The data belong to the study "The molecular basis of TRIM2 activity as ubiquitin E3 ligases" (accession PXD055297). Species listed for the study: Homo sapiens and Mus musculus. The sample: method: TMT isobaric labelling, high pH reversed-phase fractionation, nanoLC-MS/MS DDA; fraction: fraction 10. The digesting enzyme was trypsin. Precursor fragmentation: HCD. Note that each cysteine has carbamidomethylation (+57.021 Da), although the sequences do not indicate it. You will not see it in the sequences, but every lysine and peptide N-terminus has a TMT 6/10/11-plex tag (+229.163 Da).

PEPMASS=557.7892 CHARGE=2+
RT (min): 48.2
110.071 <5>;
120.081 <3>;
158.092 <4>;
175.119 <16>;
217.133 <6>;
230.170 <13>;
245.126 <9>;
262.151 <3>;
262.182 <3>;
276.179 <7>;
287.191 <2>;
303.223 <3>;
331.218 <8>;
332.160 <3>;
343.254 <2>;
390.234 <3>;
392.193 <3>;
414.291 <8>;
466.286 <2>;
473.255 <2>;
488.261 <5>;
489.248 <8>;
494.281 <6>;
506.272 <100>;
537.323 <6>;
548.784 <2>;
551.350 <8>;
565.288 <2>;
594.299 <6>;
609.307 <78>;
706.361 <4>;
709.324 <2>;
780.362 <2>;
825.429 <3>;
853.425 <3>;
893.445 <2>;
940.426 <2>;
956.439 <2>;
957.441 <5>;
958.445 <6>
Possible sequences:
1. TYDPFSR, 99%
Calculated mass: 1113.5658 Da | Precursor mass error: -1.7 ppm | Intensity explained: 77% | Backbone bonds with an ion: 6 of 6 | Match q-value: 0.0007 | Protein match: CCAAT/enhancer-binding protein zeta (Cebpz, P53569) | Protein positions: 696-702 | Taxon: Mus musculus | Observed mass: 1113.564 Da | Residues whose order the peaks leave open: none
Ion assignments: 175.119 is y1, 262.151 is y2, 506.272 is y4, 331.218 is b1, 494.281 is b2, 609.307 is b3, 706.361 is b4, 853.425 is b5, 158.092 is y1-NH3, 245.126 is y2-NH3, 392.193 is y3-NH3, 488.261 is y4-H2O, 489.248 is y4-NH3, 303.223 is a1, 466.286 is a2, 825.429 is a5, 548.784 is precursor-H2O++, 332.160 is internal-PFS, 120.081 is F immonium, 230.170 is cleaved tag
Looks chimeric with: IAHVELADAGQYR (3+), giving 414.291 is b2, 551.350 is b3, 594.299 is y5, 709.324 is y6, 780.362 is y7, 893.445 is y8